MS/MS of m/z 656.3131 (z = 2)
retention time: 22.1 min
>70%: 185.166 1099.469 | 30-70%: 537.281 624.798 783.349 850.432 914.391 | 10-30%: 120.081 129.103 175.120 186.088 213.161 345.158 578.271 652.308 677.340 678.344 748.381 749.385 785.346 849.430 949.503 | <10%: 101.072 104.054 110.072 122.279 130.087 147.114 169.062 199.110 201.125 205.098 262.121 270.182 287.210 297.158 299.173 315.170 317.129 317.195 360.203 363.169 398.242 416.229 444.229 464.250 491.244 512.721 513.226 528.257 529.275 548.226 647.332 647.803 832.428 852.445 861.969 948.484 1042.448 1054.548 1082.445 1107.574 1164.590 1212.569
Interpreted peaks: 1099.469 = y10, 185.166 = a2, 914.391 = y8, 783.349 = y7, 537.281 = y5, 213.161 = b2, 652.308 = y6, 186.088 = internal GQ, 175.120 = y1, 1082.445 = y10-NH3, 299.173 = internal IGQ, 101.072 = imm(Q), 1042.448 = y9, 398.242 = b4, 317.129 = internal GQM, 512.721 = y9-H2O++, 270.182 = b3, 647.803 = parent-NH3++, 317.195 = y3, 104.054 = imm(M)
Leading candidate: VIGQMMDGYAAR
Estimated confidence: 99%
Other contenders: none
Modified residues: none | Elemental formula: C55H90N16O17S2 | Precursor error: +0.4 ppm | Share of listed intensity explained: 52% | Source protein: Exo-alpha-sialidase (DEACI_2063, A0A8S0Y4R9) | Organism: Acididesulfobacillus acetoxydans
Probable co-eluting peptide: FGGTVTAVSMGGAR (2+, m/z 655.83): 205.098 = b2, 262.121 = b3, 360.203 = y4, 363.169 = b4, 491.244 = y5, 578.271 = y6, 677.340 = y7, 748.381 = y8, 849.430 = y9

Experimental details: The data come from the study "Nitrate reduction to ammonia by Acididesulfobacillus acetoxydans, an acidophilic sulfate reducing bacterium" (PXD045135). The sample material stems from Acididesulfobacillus acetoxydans. Experimental condition: strain: DSM 29876; material: cells; medium: anoxic basal medium with glycerol and yeast extract; time: mid-exponential phase; treatment: sulfate as electron acceptor (20 mM sulfate). Digestion was done with trypsin. Fragmentation was carried out by HCD, with Orbitrap Exploris 480 as the instrument.